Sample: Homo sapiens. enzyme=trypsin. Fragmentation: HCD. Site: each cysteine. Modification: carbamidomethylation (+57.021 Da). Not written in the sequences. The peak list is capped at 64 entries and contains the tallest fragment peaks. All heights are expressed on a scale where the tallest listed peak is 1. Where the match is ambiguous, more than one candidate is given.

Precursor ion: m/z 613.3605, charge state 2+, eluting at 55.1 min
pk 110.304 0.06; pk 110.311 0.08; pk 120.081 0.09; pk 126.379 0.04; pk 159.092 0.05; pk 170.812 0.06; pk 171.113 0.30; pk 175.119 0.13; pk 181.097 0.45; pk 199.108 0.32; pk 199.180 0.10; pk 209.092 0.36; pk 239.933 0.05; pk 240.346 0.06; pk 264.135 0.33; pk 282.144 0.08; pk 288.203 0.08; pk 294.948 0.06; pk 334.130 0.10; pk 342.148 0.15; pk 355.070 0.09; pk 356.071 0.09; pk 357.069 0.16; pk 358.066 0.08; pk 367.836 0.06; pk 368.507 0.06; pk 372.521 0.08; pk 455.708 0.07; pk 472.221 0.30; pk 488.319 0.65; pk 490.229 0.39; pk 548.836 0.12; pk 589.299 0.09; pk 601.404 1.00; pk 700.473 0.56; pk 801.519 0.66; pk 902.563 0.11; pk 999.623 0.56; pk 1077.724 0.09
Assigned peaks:
601.404,y5
801.519,y7
488.319,y4
999.623,y9
700.473,y6
209.092,b2-H2O
199.108,a2
175.119,y1
548.836,y10²⁺
902.563,y8
288.203,y2
Interpretation: Q(deam)PPTTVLSLLR
Estimated confidence: near certain, 99%
Theoretical neutral mass: 1224.7078 Da
Precursor error: -1.1 ppm
Bonds covered: 9 of 10
Protein: Methyl-CpG-binding domain protein 5 (MBD5, Q9P267)
Neutral mass: 1224.706 Da